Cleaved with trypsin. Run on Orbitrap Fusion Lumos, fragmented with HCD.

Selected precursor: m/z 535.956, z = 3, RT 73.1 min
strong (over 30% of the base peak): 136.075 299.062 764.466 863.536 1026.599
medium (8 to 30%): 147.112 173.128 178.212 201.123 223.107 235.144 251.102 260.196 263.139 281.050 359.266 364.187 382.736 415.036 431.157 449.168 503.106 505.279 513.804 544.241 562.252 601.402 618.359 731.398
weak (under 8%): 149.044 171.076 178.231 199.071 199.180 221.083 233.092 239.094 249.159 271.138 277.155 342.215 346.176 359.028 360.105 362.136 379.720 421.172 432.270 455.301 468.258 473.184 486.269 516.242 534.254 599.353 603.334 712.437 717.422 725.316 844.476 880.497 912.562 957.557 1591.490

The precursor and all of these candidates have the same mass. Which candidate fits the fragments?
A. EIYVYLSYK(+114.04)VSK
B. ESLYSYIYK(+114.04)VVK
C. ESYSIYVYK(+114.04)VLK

C.

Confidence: 0.99
Fragment annotation: 136.075 is immonium Y | 147.112 is y1 | 173.128 is int SI-CO | 199.071 is b2-H2O | 201.123 is int SI | 223.107 is int SY-CO | 233.092 is int SY-H2O | 235.144 is int YV-CO | 249.159 is int IY-CO | 251.102 is int SY | 260.196 is y2 | 263.139 is int YV | 277.155 is int IY | 342.215 is int K(+114.04)V | 346.176 is int YSI-H2O | 359.266 is y3 | 362.136 is b3-H2O | 364.187 is int YSI | 382.736 is y5++ | 432.270 is y6++ | 449.168 is b4-H2O | 455.301 is int K(+114.04)VL | 505.279 is int VYK(+114.04) | 513.804 is y7++ | 562.252 is b5-H2O | 601.402 is y4 | 618.359 is int YK(+114.04)VL | 725.316 is b6-H2O | 764.466 is y5 | 863.536 is y6 | 1026.599 is y7